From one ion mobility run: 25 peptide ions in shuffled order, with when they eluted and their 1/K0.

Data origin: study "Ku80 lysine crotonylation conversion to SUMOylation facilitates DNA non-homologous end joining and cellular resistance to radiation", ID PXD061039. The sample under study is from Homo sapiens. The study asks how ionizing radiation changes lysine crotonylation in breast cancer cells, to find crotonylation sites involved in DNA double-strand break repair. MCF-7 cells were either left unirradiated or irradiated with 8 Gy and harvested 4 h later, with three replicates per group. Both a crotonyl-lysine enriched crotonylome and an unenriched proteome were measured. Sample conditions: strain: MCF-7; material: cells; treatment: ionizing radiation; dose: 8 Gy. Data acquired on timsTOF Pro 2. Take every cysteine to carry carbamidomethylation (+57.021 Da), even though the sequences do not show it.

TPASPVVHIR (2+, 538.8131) RT 10.6 min; 1/K0 = 0.896
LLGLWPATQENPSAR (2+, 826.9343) RT 53.5 min; 1/K0 = 1.072
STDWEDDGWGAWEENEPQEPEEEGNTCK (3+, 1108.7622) RT 56.0 min; 1/K0 = 1.006
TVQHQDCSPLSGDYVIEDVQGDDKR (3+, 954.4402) RT 34.4 min; 1/K0 = 1.072
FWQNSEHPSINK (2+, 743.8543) RT 12.8 min; 1/K0 = 1.032
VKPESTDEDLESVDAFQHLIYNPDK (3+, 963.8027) RT 58.6 min; 1/K0 = 1.113
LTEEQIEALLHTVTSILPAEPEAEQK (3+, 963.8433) RT 86.7 min; 1/K0 = 1.032
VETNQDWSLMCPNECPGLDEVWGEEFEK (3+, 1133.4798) RT 78.6 min; 1/K0 = 1.058
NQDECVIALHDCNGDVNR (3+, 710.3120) RT 19.8 min; 1/K0 = 0.903
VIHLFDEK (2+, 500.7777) RT 21.9 min; 1/K0 = 0.863
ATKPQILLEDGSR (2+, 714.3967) RT 16.8 min; 1/K0 = 1.000
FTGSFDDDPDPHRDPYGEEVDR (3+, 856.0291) RT 26.6 min; 1/K0 = 0.936
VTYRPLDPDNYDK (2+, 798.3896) RT 22.6 min; 1/K0 = 1.060
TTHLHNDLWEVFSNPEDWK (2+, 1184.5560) RT 64.1 min; 1/K0 = 1.268
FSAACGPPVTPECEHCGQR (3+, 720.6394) RT 15.9 min; 1/K0 = 0.929
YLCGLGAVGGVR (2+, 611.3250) RT 34.2 min; 1/K0 = 0.946
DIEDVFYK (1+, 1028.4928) RT 42.1 min; 1/K0 = 1.194
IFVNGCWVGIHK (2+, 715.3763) RT 35.5 min; 1/K0 = 1.032
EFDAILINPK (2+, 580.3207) RT 46.6 min; 1/K0 = 0.928
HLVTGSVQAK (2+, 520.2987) RT 2.6 min; 1/K0 = 0.867
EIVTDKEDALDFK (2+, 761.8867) RT 29.2 min; 1/K0 = 1.055
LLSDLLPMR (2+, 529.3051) RT 57.7 min; 1/K0 = 0.862
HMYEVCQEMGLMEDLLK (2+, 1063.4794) RT 75.4 min; 1/K0 = 1.221
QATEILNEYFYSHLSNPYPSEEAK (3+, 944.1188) RT 60.9 min; 1/K0 = 1.091
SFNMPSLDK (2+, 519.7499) RT 32.2 min; 1/K0 = 0.837